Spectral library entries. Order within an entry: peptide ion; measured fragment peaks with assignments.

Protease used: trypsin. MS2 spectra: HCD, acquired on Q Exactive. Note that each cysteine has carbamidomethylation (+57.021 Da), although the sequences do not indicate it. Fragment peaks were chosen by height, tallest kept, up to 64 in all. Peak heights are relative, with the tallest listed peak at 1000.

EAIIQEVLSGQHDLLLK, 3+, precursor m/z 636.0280
    120.081 <120>
    129.102 <195> (y1-H2O)
    130.086 <142> (y1-NH3)
    131.118 <77>
    133.086 <73>
    136.076 <1000>
    147.112 <351> (y1)
    155.081 <168>
    173.092 <359> (a2)
    173.129 <102> (internal LS-CO)
    175.118 <175>
    183.076 <158> (b2-H2O)
    185.165 <92>
    199.180 <224>
    201.087 <635> (b2)
    201.122 <219> (internal LS)
    229.118 <146> (internal EV)
    230.113 <142> (internal QE-CO)
    240.097 <141> (internal QE-H2O)
    242.150 <321> (internal IQ)
    249.159 <649>
    258.109 <298> (internal QE)
    260.196 <212> (y2)
    268.164 <177>
    277.153 <147>
    296.161 <90> (b3-H2O)
    312.153 <72>
    314.169 <157> (b3)
    334.176 <105>
    339.164 <90> (internal QEV-H2O)
    340.150 <94>
    357.175 <101> (internal QEV)
    371.192 <204> (internal IQE)
    381.247 <81>
    409.242 <101> (b4-H2O)
    470.252 <75>
    482.789 <72>
    486.363 <101> (y4)
    505.783 <209> (y9++)
    562.328 <127> (y10++)
    611.860 <121> (y11++)
    638.286 <161>
    659.386 <85>
    660.392 <104>
    667.368 <83> (y12-H2O++)
    676.386 <81> (y12++)
    731.409 <126> (y13-H2O++)
    731.901 <377> (y13-NH3++)
    738.447 <179> (y6)
    751.366 <115>
    772.472 <275>
    864.446 <150>
    923.525 <192> (y8)
    935.525 <77>
    936.535 <148>
    991.550 <134>
    992.556 <503> (y9-H2O)
    993.559 <889>
    1010.559 <430> (y9)
    1106.639 <107>
    1123.647 <275> (y10)
    1124.634 <198>
    1222.716 <91> (y11)
    1352.749 <85>
Assignment confidence: 99%